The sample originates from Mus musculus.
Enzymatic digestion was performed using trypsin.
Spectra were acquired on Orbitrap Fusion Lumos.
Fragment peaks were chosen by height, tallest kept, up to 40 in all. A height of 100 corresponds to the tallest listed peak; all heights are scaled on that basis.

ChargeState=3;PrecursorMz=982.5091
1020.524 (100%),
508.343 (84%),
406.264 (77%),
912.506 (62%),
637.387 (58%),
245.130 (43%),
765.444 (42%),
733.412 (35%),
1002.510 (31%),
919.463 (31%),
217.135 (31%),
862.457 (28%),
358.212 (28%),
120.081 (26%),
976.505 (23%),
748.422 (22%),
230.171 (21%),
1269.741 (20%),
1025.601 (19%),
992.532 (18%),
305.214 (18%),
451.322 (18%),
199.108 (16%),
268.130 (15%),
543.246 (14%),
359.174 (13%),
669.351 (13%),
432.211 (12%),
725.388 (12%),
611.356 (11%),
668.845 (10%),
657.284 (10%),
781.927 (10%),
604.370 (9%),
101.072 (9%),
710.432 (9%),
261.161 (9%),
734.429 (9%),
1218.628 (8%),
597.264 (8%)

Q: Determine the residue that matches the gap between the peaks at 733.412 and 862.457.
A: The separation is 129.045, consistent with glutamate (E) at residue mass 129.043.

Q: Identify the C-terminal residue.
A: K (lysine).

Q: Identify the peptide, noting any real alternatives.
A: [TMTpro]-TPTEEGTPTSEQNPFLFQEGK[TMTpro] 99%

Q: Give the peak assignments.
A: 101.07 [imm Q], 120.08 [imm F], 199.11 [internal-PT], 217.14 [internal-PF-CO], 245.13 [internal-PF], 261.16 [internal-FL], 305.21 [tag ion], 358.21 [internal-PFL], 359.17 [internal-NPF], 406.26 [b1], 451.32 [y1], 508.34 [y2], 543.25 [internal-PTSEQ], 604.37 [b3], 637.39 [y3], 657.28 [internal-PTSEQN], 733.41 [b4], 748.42 [y4-NH3], 765.44 [y4], 862.46 [b5], 912.51 [y5], 919.46 [b6], 976.51 [p-H2O+++], 992.53 [a7], 1002.51 [b7-H2O], 1020.52 [b7], 1025.60 [y6], 1218.63 [b9], 1269.74 [y8]

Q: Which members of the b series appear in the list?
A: b1, b3, b4, b5, b6, b7 and b9.

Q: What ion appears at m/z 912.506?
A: The peak at m/z 912.506 belongs to y5, i.e. the last 5 residues (FQEGK), charge 1+.

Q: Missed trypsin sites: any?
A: Count: 0.

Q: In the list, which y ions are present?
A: y1, y2, y3, y4, y5, y6 and y8.